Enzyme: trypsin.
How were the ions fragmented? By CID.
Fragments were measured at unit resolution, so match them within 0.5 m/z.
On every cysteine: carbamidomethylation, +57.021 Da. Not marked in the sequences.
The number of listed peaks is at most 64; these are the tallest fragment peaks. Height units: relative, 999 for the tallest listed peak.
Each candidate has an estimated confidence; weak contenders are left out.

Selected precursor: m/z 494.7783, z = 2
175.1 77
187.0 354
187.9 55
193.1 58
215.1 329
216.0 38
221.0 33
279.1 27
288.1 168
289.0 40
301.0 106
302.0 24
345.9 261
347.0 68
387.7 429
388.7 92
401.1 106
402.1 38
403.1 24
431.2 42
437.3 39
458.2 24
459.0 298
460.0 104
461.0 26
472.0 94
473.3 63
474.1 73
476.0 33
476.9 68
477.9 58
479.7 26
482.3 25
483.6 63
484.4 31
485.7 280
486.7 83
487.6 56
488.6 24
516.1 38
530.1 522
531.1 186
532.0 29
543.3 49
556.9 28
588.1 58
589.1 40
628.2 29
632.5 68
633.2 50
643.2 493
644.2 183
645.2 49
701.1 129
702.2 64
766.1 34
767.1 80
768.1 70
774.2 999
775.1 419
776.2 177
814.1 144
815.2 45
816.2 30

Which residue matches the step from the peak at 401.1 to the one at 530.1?
Difference 129.0, in line with glutamate (E) (residue mass 129.0).

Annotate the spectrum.
y1 175.1
y2 288.1
y3 401.1
y4 530.1
y5 643.2
y6 774.2
y6++ 387.7
b2 215.1
b3 345.9
b4 459.0
b5 588.1
b6 701.1
b7 814.1
a2 187.0
precursor-H2O++ 485.7
y3 13C 402.1
b4 13C 460.0
y4 13C 531.1
y5 13C 644.2
b6 13C 702.2
y6 13C 775.1
b7 13C 815.2

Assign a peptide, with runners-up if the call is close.
DVMIELLR 99%

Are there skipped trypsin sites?
Missed cleavages: none.